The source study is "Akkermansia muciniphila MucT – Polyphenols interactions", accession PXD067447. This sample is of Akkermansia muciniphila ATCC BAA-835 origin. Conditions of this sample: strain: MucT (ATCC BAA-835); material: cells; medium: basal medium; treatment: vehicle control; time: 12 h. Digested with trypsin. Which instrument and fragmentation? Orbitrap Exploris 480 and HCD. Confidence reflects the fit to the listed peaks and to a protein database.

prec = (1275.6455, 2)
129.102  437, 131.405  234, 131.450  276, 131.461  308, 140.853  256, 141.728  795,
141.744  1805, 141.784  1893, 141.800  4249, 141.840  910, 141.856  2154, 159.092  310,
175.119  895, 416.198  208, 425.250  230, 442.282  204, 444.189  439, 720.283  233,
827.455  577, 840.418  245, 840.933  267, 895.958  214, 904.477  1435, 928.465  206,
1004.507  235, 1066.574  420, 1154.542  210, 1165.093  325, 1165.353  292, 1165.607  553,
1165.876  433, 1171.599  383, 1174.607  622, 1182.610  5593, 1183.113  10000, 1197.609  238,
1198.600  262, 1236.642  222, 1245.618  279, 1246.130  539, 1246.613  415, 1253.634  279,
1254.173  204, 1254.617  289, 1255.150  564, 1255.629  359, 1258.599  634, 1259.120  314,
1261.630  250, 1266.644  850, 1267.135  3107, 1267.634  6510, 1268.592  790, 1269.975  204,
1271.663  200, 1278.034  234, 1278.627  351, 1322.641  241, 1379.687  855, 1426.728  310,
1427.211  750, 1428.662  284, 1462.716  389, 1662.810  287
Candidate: ADAWVAEKGSRPMVFFANMGPLR
Certainty: fairly confident
Elemental formula: C115H176N32O30S2 | Calculated mass: 2549.2672 Da | Mass error: +3.6 ppm | Matched intensity: 55% | Backbone bonds with an ion: 9 of 22 | Protein match: Methylmalonyl-CoA mutase (Amuc_1984, B2UNS9) | Position in protein: 548-570 | Organism: Akkermansia muciniphila | Precursor neutral mass: 2549.276 Da | Order taken from the database: A1-D2, A3-W4, A6-E7, S10-R11, P12-M19, G20-L22
Annotation:
| m/z | ion |
|---|---|
| 159.092 | imm W |
| 175.119 | y(1) |
| 425.250 | y(4)-NH3 |
| 442.282 | y(4) |
| 444.189 | b(4) |
| 840.418 | y(15)^2+ |
| 895.958 | y(16)-NH3^2+ |
| 904.477 | y(16)^2+ |
| 928.465 | b(9) |
| 1004.507 | y(18)^2+ |
| 1154.542 | b(11)-NH3 |
| 1171.599 | b(11) |
| 1182.610 | y(21)^2+ |
| 1183.113 | y(21)^2+ isotope |
| 1266.644 | precursor-H2O^2+ |
| 1267.135 | precursor-NH3^2+ |
| 1267.634 | precursor-NH3^2+ isotope |
| 1379.687 | y(12) |
| 1662.810 | y(15)-NH3 |